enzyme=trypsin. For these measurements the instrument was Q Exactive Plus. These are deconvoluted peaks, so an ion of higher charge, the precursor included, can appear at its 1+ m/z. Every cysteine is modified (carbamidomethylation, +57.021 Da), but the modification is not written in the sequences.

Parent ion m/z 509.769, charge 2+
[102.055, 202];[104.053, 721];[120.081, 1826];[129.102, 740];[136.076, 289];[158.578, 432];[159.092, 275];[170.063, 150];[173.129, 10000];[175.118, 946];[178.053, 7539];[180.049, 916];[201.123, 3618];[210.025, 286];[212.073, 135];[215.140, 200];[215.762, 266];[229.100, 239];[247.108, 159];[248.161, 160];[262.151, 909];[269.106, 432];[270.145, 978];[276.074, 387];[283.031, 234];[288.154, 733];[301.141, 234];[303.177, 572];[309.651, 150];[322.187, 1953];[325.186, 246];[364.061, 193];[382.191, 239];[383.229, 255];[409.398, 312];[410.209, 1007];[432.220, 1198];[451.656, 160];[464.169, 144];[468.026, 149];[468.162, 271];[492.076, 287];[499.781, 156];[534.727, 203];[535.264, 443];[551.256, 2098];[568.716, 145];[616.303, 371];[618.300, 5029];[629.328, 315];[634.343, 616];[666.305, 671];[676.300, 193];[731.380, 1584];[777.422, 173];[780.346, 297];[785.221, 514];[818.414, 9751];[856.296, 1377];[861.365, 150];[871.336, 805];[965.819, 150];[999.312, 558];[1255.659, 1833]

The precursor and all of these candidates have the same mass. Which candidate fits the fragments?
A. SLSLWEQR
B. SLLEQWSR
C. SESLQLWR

Answer: A

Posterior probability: 0.99
Peak labels:
- imm(E), 102.055
- imm(W), 159.092
- a2, 173.129
- y1, 175.118
- b2, 201.123
- b3-H2O, 270.145
- b3, 288.154
- y4-NH3++, 301.141
- y2, 303.177
- y4++, 309.651
- b4-H2O, 383.229
- y3, 432.220
- y4, 618.300
- y5, 731.380
- y6, 818.414